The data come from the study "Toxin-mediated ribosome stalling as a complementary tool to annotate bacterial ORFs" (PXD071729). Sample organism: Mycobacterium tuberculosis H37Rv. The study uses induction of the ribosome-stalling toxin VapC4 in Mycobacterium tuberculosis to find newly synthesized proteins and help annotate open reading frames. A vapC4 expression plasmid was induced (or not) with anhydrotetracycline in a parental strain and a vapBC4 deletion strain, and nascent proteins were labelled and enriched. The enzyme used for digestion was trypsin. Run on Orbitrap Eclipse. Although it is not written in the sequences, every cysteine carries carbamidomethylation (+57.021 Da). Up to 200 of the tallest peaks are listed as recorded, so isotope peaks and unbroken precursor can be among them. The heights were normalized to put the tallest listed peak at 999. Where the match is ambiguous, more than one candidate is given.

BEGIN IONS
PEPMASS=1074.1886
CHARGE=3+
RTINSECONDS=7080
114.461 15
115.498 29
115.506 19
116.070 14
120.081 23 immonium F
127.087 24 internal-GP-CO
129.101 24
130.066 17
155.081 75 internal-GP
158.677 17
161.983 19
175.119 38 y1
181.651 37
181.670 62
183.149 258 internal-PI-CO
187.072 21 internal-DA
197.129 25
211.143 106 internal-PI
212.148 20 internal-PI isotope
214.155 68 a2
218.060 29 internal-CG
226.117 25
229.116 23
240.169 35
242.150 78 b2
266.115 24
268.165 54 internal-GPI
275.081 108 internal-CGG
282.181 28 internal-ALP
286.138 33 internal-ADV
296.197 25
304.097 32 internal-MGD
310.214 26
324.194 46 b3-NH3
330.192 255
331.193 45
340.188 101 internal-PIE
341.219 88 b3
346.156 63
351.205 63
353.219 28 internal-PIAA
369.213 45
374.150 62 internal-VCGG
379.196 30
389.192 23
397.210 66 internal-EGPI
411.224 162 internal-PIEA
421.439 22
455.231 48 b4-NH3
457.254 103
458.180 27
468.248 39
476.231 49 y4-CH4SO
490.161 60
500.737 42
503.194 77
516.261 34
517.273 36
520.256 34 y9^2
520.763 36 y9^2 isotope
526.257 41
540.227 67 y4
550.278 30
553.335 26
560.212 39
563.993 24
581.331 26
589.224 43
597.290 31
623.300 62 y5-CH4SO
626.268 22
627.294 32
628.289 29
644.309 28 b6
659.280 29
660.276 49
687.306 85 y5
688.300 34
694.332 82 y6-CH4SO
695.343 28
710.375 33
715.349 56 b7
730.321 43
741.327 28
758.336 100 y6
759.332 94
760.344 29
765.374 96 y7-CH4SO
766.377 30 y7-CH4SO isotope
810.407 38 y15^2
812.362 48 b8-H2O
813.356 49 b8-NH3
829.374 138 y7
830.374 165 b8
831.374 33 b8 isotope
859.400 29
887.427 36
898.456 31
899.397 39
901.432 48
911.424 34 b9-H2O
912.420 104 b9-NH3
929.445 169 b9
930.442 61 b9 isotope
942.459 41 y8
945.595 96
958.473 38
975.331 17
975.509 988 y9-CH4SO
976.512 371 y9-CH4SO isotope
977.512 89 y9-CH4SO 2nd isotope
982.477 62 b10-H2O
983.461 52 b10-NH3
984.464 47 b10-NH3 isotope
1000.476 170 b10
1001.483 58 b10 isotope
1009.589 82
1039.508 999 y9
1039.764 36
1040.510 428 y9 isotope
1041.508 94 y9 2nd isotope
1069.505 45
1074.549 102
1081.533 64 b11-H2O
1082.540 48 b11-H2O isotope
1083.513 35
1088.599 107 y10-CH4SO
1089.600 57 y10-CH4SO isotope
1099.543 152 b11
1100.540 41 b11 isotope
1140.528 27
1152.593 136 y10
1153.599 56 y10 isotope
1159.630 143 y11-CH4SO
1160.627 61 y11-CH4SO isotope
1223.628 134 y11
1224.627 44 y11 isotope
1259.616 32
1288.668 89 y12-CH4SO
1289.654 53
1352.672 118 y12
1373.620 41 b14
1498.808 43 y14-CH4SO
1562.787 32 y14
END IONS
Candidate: QIVMGDADVAVCGGVEGPIEALPIAAFSM(+15.99)MR 0.55; alternatively QIVMGDADVAVCGGVEGPIEALPIAAFSMM(+15.99)R 0.45
From protein: 3-oxoacyl-[acyl-carrier-protein] synthase 1 (kasA, P9WQD9)
Residues: 184-214
Precursor neutral mass: 3219.544 Da